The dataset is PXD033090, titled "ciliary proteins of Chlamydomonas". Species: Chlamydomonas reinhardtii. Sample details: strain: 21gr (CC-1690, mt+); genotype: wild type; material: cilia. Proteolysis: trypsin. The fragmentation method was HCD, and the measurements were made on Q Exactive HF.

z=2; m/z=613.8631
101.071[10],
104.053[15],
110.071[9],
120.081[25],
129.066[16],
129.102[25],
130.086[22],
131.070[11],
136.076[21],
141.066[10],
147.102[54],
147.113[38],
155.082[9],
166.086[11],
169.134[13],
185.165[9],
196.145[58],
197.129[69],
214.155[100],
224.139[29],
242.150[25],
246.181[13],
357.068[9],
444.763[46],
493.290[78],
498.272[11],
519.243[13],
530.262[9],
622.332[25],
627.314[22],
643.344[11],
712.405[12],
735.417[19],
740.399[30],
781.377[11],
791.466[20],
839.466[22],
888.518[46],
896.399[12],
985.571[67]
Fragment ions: a1 = 101.07, Imm-F = 120.08, y1-H2O = 129.10, y1-NH3 = 130.09, y1 = 147.11, PG internal = 155.08, a2 = 214.16, b2-H2O = 224.14, b2 = 242.15, y2 = 246.18, y8^2 = 444.76, y9^2 = 493.29, PPGFV internal = 498.27, PGFVE internal = 530.26, b6-H2O = 622.33, PPGFVE internal = 627.31, PGFVEL internal = 643.34, y7 = 791.47, y8 = 888.52, y9 = 985.57
Call: QLPPGFVELVK
Assignment confidence: 0.99
Elemental formula: C59H95N13O15 | Calculated mass: 1225.7071 Da | Precursor mass error: +3.7 ppm | Precursor neutral mass: 1225.712 Da | Order not shown by the fragments: Q1-L2, G5-L9